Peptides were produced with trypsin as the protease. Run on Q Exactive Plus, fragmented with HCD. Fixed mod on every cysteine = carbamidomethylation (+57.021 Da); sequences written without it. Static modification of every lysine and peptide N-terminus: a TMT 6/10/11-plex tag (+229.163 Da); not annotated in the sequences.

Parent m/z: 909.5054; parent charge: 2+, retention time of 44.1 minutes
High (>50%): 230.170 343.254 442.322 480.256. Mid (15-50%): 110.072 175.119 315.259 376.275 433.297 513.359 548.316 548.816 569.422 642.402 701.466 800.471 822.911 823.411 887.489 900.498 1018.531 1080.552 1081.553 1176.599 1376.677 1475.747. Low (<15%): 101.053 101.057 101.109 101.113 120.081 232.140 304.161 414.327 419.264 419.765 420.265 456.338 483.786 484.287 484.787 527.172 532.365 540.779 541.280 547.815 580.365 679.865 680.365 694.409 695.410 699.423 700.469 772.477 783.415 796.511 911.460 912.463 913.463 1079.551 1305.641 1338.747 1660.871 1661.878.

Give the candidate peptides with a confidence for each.
IVAEGTPGGLVDTFGR
Confidence: almost certain

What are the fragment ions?
175.119,y1
232.140,y2
480.256,y4
1018.531,y10
1176.599,y12
1305.641,y13
1376.677,y14
1475.747,y15
343.254,b1
442.322,b2
513.359,b3
642.402,b4
699.423,b5
800.471,b6
1338.747,b12
315.259,a1
414.327,a2
772.477,a6
900.498,prec-H2O++
120.081,Imm-F
230.170,tag ion